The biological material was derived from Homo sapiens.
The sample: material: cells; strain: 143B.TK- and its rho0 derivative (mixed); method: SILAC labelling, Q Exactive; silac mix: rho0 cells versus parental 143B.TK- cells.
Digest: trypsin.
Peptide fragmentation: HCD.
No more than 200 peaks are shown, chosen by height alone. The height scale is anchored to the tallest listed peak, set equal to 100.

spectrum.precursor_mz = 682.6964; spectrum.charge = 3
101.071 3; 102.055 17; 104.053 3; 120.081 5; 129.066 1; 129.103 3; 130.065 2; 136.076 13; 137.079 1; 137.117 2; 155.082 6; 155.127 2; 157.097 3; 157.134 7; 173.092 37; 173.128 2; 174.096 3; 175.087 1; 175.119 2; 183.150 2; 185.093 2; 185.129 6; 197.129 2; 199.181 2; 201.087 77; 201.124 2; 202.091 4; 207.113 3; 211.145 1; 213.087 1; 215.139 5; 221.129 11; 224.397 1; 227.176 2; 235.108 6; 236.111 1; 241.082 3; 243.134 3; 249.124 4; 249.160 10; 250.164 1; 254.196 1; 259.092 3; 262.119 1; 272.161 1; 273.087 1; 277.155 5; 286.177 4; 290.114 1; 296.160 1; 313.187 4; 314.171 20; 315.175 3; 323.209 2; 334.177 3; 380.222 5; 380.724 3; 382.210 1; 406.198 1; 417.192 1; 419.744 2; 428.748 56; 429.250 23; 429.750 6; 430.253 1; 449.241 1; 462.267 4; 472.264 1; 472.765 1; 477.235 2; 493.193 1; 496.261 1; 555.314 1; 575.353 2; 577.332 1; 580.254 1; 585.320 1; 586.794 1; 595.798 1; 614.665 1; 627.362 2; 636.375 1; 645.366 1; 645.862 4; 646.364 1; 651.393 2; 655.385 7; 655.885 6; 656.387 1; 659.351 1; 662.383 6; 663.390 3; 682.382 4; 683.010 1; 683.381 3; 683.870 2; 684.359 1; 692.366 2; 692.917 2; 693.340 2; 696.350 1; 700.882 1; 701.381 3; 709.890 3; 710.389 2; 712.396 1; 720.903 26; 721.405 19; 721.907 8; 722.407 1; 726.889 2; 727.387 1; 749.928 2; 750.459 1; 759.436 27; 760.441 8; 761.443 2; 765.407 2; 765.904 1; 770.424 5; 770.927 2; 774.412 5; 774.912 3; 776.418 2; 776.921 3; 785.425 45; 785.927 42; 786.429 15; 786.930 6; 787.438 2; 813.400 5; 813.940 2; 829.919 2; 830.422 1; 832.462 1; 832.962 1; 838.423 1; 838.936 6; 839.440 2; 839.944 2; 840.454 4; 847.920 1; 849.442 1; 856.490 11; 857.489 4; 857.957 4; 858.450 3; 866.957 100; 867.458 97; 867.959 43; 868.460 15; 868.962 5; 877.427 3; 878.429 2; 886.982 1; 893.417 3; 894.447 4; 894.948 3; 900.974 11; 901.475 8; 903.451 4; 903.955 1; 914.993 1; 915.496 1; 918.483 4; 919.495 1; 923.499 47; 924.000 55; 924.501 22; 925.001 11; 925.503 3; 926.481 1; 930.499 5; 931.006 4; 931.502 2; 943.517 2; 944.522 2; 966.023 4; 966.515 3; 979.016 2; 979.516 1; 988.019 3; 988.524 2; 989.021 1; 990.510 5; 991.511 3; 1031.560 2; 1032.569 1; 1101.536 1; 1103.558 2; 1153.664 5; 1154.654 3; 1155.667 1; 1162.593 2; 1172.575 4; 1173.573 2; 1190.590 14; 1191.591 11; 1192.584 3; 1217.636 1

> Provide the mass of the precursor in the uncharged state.
It is 2045.067 Da, since (m/z − 1.00728) × 3 gives that value.

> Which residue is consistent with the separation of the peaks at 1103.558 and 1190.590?
With a residue mass of 87.032, serine (S) matches the gap of 87.032.

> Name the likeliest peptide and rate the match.
AEIYEMRPLSPPSLSLSR, very high

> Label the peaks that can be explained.
- immonium E, 102.055
- immonium M, 104.053
- immonium Y, 136.076
- immonium Y+i, 137.079
- internal SP-CO, 157.097
- a(2), 173.092
- internal LS-CO, 173.128
- a(2)+i, 174.096
- y(1), 175.119
- internal PL-CO, 183.150
- internal SP, 185.093
- b(2), 201.087
- internal LS, 201.124
- b(2)+i, 202.091
- internal PL, 211.145
- internal EI-CO, 215.139
- internal EI, 243.134
- internal IY-CO, 249.160
- internal IY-CO+i, 250.164
- internal IY, 277.155
- a(3), 286.177
- b(3)-H2O, 296.160
- b(3), 314.171
- b(3)+i, 315.175
- y(7)^2, 380.222
- y(7)^2+i, 380.724
- internal EIY, 406.198
- internal EMR, 417.192
- y(8)-H2O^2, 419.744
- y(8)^2, 428.748
- y(8)^2+i, 429.250
- y(8)^2+2i, 429.750
- y(8)^2+3i, 430.253
- a(4), 449.241
- y(4), 462.267
- y(9)^2, 472.264
- y(9)^2+i, 472.765
- b(4), 477.235
- y(5), 575.353
- y(11)^2, 577.332
- internal YEMR, 580.254
- b(10)-H2O^2, 586.794
- b(10)^2, 595.798
- y(12)^2, 655.385
- y(12)^2+i, 655.885
- y(12)^2+2i, 656.387
- y(6), 662.383
- y(6)+i, 663.390
- y(13)-NH3^2, 712.396
- y(13)^2, 720.903
- y(13)^2+i, 721.405
- y(13)^2+2i, 721.907
- y(13)^2+3i, 722.407
- y(7), 759.436
- y(7)+i, 760.441
- y(7)+2i, 761.443
- y(14)-H2O^2, 776.418
- y(14)-H2O^2+i, 776.921
- y(14)^2, 785.425
- y(14)^2+i, 785.927
- y(14)^2+2i, 786.429
- y(14)^2+3i, 786.930
- y(8), 856.490
- y(8)+i, 857.489
- y(15)-H2O^2, 857.957
- y(15)^2, 866.957
- y(15)^2+i, 867.458
- y(15)^2+2i, 867.959
- y(15)^2+3i, 868.460
- b(7), 893.417
- y(16)-NH3^2, 914.993
- y(16)-NH3^2+i, 915.496
- y(16)^2, 923.499
- y(16)^2+i, 924.000
- y(16)^2+2i, 924.501
- y(16)^2+3i, 925.001
- y(9), 943.517
- y(9)+i, 944.522
- y(17)-H2O^2, 979.016
- y(17)-H2O^2+i, 979.516
- y(17)^2, 988.019
- y(17)^2+i, 988.524
- y(17)^2+2i, 989.021
- b(9), 1103.558
- y(11), 1153.664
- a(10), 1162.593
- b(10)-H2O, 1172.575
- b(10)-H2O+i, 1173.573
- b(10), 1190.590
- b(10)+i, 1191.591
- b(10)+2i, 1192.584

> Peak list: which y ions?
y1, y4, y5, y6, y7, y8, y9, y11, y12, y13, y14, y15, y16 and y17.

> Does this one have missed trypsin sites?
None.